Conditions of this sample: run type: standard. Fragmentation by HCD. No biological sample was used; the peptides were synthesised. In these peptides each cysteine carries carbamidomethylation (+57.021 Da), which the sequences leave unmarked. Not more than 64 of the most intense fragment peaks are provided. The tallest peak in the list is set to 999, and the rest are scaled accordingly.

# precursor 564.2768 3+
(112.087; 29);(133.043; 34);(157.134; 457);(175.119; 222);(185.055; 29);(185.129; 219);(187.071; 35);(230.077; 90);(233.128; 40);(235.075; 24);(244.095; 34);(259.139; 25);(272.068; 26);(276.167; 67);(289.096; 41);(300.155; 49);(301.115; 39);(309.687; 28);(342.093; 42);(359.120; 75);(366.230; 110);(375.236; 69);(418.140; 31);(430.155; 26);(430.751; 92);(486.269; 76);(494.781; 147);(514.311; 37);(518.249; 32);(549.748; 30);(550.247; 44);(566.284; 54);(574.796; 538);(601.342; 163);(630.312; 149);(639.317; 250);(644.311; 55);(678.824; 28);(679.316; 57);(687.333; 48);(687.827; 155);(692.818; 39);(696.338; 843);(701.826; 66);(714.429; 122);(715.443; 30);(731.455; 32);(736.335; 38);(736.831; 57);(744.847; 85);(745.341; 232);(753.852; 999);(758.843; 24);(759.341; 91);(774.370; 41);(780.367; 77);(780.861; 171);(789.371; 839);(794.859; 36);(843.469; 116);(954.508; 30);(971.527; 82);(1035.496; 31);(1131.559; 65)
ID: LADNECQELSRVTR - 0.99
Formula: C67H115N23O26S; Error: -1.1 ppm; Cleavages seen: 12 of 13; Precursor neutral mass: 1689.809 Da
Explained peaks: y_1 +R at 175.119, y_2 +T at 276.167, y_3 +V at 375.236, y_5++ +SR at 309.687, y_6 +L at 731.455, y_6++ at 366.230, y_7++ +E at 430.751, y_8++ +Q at 494.781, y_9++ +C at 574.796, y_10++ +E at 639.317, y_11++ +N at 696.338, y_12++ +D at 753.852, y_13++ +A at 789.371, b_2 +LA at 185.129, b_3 +D at 300.155, y_2-NH3 at 259.139, y_4-NH3 at 514.311, y_5-NH3 at 601.342, y_6-NH3 at 714.429, y_7-NH3 at 843.469, y_8-NH3 at 971.527, y_8-NH3++ at 486.269, y_9-NH3 at 1131.559, y_9-NH3++ at 566.284, y_10-H2O++ at 630.312, y_11-H2O++ at 687.333, y_11-NH3++ at 687.827, y_12-H2O++ at 744.847, y_12-NH3++ at 745.341, y_13-H2O++ at 780.367, y_13-NH3++ at 780.861, a_2 at 157.134, int AD at 187.071, int DN at 230.077, int CQ at 289.096, int ADN at 301.115, int DNE at 359.120, int ECQ at 418.140, int ADNE at 430.155, imm. R-NH3 at 112.087, imm. C(cam) at 133.043